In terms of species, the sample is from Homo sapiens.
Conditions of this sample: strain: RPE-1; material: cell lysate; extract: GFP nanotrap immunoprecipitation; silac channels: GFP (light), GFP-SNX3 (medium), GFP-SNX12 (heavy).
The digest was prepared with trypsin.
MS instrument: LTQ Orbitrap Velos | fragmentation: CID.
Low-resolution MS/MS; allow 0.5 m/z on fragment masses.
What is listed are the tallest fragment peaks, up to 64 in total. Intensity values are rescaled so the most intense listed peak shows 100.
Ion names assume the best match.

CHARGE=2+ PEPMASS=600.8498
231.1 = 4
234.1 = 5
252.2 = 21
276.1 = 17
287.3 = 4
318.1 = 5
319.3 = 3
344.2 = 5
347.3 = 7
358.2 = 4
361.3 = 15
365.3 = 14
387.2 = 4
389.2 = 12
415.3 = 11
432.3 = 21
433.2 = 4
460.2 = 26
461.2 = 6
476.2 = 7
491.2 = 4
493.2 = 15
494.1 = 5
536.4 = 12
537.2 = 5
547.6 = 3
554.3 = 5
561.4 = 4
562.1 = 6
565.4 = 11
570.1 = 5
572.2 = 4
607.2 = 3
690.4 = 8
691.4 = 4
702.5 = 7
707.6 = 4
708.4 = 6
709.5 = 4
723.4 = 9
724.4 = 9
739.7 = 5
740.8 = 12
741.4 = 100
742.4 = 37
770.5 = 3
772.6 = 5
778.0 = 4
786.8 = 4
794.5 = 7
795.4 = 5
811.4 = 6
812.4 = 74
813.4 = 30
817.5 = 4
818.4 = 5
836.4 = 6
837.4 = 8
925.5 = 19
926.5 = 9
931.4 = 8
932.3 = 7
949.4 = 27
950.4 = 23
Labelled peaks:
- y2 +PK(+8.01), 252.2
- y3 +L, 365.3
- y4 +Q, 493.2
- y6 +FT, 741.4
- y7 +A, 812.4
- y8 +L, 925.5
- y10++ +GF, 565.4
- b3 +AGF, 276.1
- b4 +L, 389.2
- b5 +A, 460.2
- b7 +FT, 708.4
- b8 +Q, 836.4
- b9 +L, 949.4
- y2-H2O, 234.1
- y4-NH3, 476.2
- y6-H2O, 723.4
- y6-NH3, 724.4
- y7-H2O, 794.5
- b7-H2O, 690.4
- b8-H2O, 818.4
- b9-H2O, 931.4
- a4, 361.3
- b5 M+1, 461.2
- y4 M+1, 494.1
- b7-H2O M+1, 691.4
- b7 M+1, 709.5
- y6 M+1, 742.4
- y7 M+1, 813.4
- y8 M+1, 926.5
Best match: AGFLAFTQLPK(+8.01)
Match confidence: very strong, 99%
Modifications: a heavy SILAC label on K11; Molecular formula: C52[13C]6H89N11[15N]2O14; Monoisotopic mass: 1199.6794 Da; Bonds covered: 7 of 10; Protein match: DnaJ homolog subfamily C member 13 (DNAJC13, O75165); Species: Homo sapiens; Observed mass: 1199.685 Da; Order not fixed by the main ion series: G2-F3, F6-T7, P10-K11